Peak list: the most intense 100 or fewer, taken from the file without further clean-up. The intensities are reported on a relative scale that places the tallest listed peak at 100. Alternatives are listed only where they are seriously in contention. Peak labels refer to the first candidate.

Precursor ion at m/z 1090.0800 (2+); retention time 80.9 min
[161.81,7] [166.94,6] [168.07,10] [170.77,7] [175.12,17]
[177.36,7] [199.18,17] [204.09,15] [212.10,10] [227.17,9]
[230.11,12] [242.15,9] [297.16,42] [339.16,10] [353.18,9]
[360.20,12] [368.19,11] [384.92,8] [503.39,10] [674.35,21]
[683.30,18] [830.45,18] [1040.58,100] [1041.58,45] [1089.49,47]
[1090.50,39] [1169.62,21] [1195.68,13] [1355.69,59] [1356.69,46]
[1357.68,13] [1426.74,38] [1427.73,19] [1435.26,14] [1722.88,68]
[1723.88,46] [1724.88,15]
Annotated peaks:
y1+: 175.12
y4+: 360.20
y8+: 674.35
y10+: 830.45
y12+: 1040.58
y13+: 1169.62
y15+: 1355.69
y16+: 1426.74
y19+: 1722.88
b2+: 227.17
a2+: 199.18
int. QT-H2O: 212.10
int. QT: 230.11
int. LQ: 242.15
int. PAQ: 297.16
int. PAQA: 368.19
y12+ M+1: 1041.58
y15+ M+1: 1356.69
y16+ M+1: 1427.73
y19+ M+1: 1723.88
y19+ M+2: 1724.88
Candidate: LLQTPAQAGEEPLGVGSVAAGGR as its M+1 isotope, 90%
Modifications: none
Theoretical neutral mass: 2177.1440 Da
Explained intensity: 73%
Backbone bonds with an ion: 10 of 22
From protein: Histidine--tRNA ligase, cytoplasmic (HARS1, P12081)
Location: 340-362
Neutral mass: 2178.145 Da (M+1 peak)
Residues whose order the peaks leave open: Q3-T4, P5-Q7, G9-E10, P12-L13, G14-V15, G16-A19, A20-G22

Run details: The sample comes from Homo sapiens. The study builds a deep protein sequence database for metastatic melanoma lymph node metastases in search of biomarkers. This dataset holds four patient metastases analysed with an offline strong cation exchange (SCX) step before LC-MS/MS, with each salt-step fraction injected in technical replicate. A sister dataset analysed ten metastases without fractionation. Experimental condition: material: lymph node metastasis tissue; clinical group: metastatic melanoma; extract: tryptic peptides, SCX fractionated; method: nano-LC C18, Q Exactive top10 DDA; fraction: SCX fraction 40 mM KCl. Precursor fragmentation: HCD.